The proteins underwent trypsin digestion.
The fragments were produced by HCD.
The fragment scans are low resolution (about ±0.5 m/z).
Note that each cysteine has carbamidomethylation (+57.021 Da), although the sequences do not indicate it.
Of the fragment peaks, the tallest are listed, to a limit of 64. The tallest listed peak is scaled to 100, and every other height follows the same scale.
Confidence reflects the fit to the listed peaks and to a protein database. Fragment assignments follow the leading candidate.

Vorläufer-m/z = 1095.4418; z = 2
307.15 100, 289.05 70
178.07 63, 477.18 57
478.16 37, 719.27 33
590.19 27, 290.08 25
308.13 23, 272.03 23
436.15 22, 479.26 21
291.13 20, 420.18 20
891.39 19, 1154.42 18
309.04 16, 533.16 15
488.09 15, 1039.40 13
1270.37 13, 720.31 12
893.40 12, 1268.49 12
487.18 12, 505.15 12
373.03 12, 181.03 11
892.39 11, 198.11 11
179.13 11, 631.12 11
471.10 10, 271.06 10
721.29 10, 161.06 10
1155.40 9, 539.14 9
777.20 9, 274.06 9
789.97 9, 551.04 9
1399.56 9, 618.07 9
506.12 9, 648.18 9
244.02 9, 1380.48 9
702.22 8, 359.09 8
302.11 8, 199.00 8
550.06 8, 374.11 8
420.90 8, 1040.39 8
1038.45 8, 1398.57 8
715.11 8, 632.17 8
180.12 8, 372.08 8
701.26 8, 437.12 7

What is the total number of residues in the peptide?
The peptide is 18 residues long.

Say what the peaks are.
b2-H2O+ (271.06), b2-NH3+ (272.03), b2+ (289.05), y2+ (307.15), y3+ (420.18), b3+ (436.15), b3+ isotope (437.12), y4+ (477.18), b4-NH3+ (533.16), b4+ (550.06), y5+ (590.19), y6-H2O+ (701.26), y6-NH3+ (702.22), y6+ (719.27), y6+ isotope (720.31), y8+ (891.39), y8+ isotope (892.39), y9+ (1038.45), y11+ (1268.49), y12-NH3+ (1380.48)

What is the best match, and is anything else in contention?
CQFNNEEDDFGDEIGICK, probability 0.99

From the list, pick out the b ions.
b2, b3 and b4.